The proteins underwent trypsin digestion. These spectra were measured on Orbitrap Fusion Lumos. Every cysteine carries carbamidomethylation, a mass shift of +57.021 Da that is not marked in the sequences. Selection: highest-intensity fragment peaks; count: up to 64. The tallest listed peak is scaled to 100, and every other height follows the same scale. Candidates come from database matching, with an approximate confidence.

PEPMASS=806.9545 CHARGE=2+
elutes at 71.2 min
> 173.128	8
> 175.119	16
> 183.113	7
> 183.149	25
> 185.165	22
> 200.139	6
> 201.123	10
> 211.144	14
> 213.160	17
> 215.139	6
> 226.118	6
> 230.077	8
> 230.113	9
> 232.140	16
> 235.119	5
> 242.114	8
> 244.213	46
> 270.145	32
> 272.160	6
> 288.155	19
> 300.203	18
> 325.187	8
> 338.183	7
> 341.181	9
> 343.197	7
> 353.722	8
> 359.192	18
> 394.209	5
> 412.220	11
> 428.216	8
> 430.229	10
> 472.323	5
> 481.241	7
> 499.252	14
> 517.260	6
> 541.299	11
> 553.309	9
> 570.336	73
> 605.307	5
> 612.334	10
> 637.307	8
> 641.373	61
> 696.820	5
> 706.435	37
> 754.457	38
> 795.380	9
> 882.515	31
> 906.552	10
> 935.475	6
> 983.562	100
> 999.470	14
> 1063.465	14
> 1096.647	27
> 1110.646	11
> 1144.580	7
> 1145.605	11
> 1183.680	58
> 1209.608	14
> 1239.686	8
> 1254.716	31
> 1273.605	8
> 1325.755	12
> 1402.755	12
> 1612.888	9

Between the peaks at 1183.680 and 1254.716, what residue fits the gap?
The interval measures 71.036 and matches alanine (A), residue mass 71.037.

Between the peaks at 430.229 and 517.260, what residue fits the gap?
The spacing comes out at 87.031. That corresponds to serine (S), residue mass 87.032.

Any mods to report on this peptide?
Negative.

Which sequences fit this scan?
SSLAASITQIAPQIGR
Confidence in the match: confident
Also possible: none found

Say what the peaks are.
173.128 is int SL-CO, 175.119 is y(1), 183.113 is int SL-H2O, 201.123 is int SL, 215.139 is int IT, 226.118 is int PQ, 230.113 is int TQ, 232.140 is y(2), 270.145 is b(3)-H2O, 272.160 is int SLA, 288.155 is b(3), 325.187 is int ITQ-H2O, 341.181 is b(4)-H2O, 343.197 is int ITQ, 359.192 is b(4), 412.220 is b(5)-H2O, 430.229 is b(5), 499.252 is b(6)-H2O, 517.260 is b(6), 553.309 is y(5)-NH3, 570.336 is y(5), 612.334 is b(7)-H2O, 641.373 is y(6), 754.457 is y(7), 882.515 is y(8), 983.562 is y(9), 1096.647 is y(10), 1183.680 is y(11), 1254.716 is y(12), 1325.755 is y(13)

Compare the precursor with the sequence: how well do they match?
The error is 0.0 ppm, given a calculated m/z of 806.9545.

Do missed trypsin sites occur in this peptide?
No, none.

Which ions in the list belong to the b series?
b3, b4, b5 and b6.